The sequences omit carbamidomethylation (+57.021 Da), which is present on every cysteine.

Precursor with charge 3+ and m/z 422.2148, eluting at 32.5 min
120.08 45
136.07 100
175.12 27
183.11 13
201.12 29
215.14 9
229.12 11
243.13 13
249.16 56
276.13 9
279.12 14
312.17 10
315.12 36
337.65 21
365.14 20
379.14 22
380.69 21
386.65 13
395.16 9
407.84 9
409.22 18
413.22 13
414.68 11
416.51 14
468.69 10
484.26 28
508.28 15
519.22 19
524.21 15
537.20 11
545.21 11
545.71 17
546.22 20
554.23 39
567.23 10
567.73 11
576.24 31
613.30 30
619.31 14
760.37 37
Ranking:
* YIEVFEATHR 0.99
Modified residues: none
Mass error: -1.7 ppm
Explained intensity: 50%
Backbone bonds with an ion: 6 of 9
Protein: RRM domain-containing protein (hrpf-1, Q9BIB7)
Protein positions: 192-201
Taxon: Caenorhabditis elegans
Neutral mass: 1263.623 Da
Order taken from the database: Y1-V4
Ions assigned:
175.12,y1 +R
312.17,y2 +H
413.22,y3 +T
484.26,y4 +A
613.30,y5 +E
760.37,y6 +F
380.69,y6^2+
249.16,a2
201.12,int(EV-CO)
215.14,int(IE-CO)
229.12,int(EV)
243.13,int(IE)
120.08,imm. F
136.07,imm. Y

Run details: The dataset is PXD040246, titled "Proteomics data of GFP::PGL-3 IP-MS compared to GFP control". The analysed material came from Caenorhabditis elegans. Sample conditions: material: embryos; treatment: heat stress (26 °C); extract: GFP-Trap immunoprecipitation. The protease used was trypsin. Acquisition: HCD on Orbitrap Exploris 480.